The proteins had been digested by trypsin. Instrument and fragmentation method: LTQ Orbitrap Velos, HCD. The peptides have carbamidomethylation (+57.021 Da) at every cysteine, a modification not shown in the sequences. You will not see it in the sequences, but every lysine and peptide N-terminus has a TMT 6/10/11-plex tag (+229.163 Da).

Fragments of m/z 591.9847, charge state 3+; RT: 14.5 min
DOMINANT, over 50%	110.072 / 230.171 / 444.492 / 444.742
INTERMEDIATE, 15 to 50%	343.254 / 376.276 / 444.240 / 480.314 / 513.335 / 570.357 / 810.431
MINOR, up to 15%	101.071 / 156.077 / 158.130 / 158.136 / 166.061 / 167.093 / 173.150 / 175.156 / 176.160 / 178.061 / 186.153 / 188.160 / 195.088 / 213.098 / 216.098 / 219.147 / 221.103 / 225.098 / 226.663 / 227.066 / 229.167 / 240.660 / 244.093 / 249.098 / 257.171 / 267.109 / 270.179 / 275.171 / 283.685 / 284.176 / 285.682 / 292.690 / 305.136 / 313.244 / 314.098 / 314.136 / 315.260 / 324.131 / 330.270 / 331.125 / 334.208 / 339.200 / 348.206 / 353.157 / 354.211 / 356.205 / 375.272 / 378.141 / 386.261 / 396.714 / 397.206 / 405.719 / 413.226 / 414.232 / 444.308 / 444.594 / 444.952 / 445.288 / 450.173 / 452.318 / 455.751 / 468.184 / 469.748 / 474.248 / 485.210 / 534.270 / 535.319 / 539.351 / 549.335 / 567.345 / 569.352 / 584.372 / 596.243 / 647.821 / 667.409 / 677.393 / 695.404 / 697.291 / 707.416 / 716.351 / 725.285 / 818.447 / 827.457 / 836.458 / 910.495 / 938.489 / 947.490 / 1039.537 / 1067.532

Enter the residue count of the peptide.
Its length is 11 residues.

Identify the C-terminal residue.
Lysine (K)

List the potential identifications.
IHSQDQEHGHK, near certain, 99%

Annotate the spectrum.
101.071 Q immonium; 110.072 H immonium; 167.093 int HG-CO; 195.088 int HG; 216.098 int SQ; 225.098 int HS; 230.171 cleaved tag; 240.660 b2²⁺; 244.093 int QD; 249.098 int EH-H2O; 257.171 y2²⁺; 267.109 int EH; 275.171 b3-H2O²⁺; 284.176 b3²⁺; 285.682 y3²⁺; 315.260 a1; 324.131 int EHG; 331.125 int SQD; 339.200 b4-H2O²⁺; 343.254 b1; 348.206 b4²⁺; 353.157 int HSQ; 354.211 y4²⁺; 376.276 y1; 396.714 b5-H2O²⁺; 397.206 b5-NH3²⁺; 405.719 b5²⁺; 452.318 a2; 468.184 int HSQD; 469.748 b6²⁺; 474.248 y6-NH3²⁺; 480.314 b2; 513.335 y2; 534.270 b7²⁺; 539.351 a3; 549.335 b3-H2O; 567.345 b3; 570.357 y3; 647.821 y9²⁺; 667.409 a4; 677.393 b4-H2O; 695.404 b4; 707.416 y4; 716.351 y10²⁺; 810.431 b5; 818.447 y5-H2O; 836.458 y5; 910.495 a6; 938.489 b6; 947.490 y6-NH3; 1039.537 a7; 1067.532 b7

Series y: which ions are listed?
y1, y2, y3, y4, y5, y9 and y10.

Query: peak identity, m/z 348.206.
At m/z 348.206 the ion is b4²⁺, which denotes the first 4 residues (IHSQ), charge 2+.